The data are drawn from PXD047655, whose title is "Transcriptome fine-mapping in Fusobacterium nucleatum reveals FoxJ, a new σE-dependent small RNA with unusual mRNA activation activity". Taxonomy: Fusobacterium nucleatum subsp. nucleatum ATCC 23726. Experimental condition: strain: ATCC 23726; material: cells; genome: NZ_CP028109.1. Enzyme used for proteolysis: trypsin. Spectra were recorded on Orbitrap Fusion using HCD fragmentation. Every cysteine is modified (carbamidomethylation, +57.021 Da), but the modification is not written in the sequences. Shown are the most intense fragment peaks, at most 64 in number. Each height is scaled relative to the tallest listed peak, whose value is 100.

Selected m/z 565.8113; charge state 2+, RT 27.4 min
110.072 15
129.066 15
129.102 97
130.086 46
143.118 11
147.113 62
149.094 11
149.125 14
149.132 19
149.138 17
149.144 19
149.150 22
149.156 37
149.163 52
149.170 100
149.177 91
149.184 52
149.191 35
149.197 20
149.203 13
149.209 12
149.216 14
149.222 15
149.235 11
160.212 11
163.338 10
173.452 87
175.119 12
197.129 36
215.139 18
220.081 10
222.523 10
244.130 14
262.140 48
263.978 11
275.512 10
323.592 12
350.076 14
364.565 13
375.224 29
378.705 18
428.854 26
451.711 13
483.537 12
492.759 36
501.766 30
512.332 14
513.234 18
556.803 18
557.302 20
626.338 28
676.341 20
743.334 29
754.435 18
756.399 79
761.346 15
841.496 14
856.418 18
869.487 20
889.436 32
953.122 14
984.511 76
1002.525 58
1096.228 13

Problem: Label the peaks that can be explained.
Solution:
129.102,y1-18
130.086,y1-17
147.113,y1
244.130,y2-18
262.140,y2
375.224,y3
378.705,b6^2
492.759,b8^2
501.766,y8^2
512.332,b4
556.803,parent-18^2
557.302,parent-17^2
756.399,b6
841.496,a7
869.487,b7
889.436,y7
984.511,b8
1002.525,y8

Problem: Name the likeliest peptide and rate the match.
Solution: KINREDLDK, 99%